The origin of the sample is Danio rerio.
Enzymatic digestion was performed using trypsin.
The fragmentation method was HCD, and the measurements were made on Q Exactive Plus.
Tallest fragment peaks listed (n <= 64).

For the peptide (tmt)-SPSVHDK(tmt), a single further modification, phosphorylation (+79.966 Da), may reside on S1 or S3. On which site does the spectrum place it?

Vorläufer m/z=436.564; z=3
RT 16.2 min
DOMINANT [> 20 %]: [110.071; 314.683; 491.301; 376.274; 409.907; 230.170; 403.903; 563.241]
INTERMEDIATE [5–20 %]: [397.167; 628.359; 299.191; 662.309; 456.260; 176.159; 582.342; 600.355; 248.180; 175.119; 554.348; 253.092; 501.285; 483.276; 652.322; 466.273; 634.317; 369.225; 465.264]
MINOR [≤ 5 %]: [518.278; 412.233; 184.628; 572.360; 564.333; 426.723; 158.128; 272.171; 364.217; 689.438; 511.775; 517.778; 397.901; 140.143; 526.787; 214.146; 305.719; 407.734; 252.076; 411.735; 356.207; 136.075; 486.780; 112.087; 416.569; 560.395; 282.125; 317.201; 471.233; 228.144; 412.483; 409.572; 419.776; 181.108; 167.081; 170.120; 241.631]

Looking at b1 at 397.167, y5++ at 407.734 and y6++ at 456.260, the match is with S1, not with S3. The modification is on S1: (tmt)-S(ph)PSVHDK(tmt).

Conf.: confident, 99%
Labelled peaks: imm(H) 110.071 | tag ion 230.170 | internal HD 253.092 | y3++ 314.683 | y4++ 364.217 | y1 376.274 | b1 397.167 | precursor-H3PO4+++ 403.903 | y5++ 407.734 | y6++ 456.260 | b3-H3PO4 483.276 | y2 491.301 | b3-H2O 563.241 | b4-H3PO4 582.342 | y3 628.359 | b4-H2O 662.309